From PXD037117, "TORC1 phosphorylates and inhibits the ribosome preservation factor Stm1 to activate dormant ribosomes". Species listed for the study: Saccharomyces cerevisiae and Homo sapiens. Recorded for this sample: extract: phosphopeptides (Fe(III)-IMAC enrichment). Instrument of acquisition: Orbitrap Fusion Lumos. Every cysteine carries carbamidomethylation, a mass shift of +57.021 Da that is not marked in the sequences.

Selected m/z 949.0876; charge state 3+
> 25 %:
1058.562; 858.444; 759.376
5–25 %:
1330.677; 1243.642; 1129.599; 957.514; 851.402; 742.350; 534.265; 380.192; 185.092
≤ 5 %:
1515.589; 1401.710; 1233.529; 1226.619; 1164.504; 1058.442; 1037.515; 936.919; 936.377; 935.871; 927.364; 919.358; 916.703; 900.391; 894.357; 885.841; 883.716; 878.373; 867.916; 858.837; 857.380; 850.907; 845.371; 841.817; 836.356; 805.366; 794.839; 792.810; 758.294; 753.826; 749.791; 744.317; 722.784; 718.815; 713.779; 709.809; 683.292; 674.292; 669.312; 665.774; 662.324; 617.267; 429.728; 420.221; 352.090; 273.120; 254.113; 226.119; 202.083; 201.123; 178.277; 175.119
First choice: SPS(ph)PGPNHTSNSSNASNATVVPQNSSAR [0.80] or S(ph)PSPGPNHTSNSSNASNATVVPQNSSAR [0.10]
Positional isomers that this scan does not fully resolve.
Assignments for the leading candidate: 175.119 y1+, 420.221 y4+, 534.265 y5+, 662.324 y6+, 759.376 y7+, 380.192 y7++, 858.444 y8+, 429.728 y8++, 957.514 y9+, 1058.562 y10+, 1129.599 y11+, 1243.642 y12+, 1330.677 y13+, 1401.710 y14+, 185.092 b2+, 352.090 b3+, 722.784 b14++, 1515.589 b15+, 758.294 b15++, 858.837 b17++, 894.357 b18++, 742.350 y7-NH3+, 1226.619 y12-NH3+, 254.113 b3-H3PO4+, 713.779 b14-H2O++, 749.791 b15-NH3++, 792.810 b16-H2O++, 845.371 b18-H3PO4++, 885.841 b18-NH3++, 935.871 b19-H2O++, 201.123 int. TV, 202.083 int. SN, 226.119 int. PQ, 273.120 int. SNA, 936.377 b19-H2O++ M+1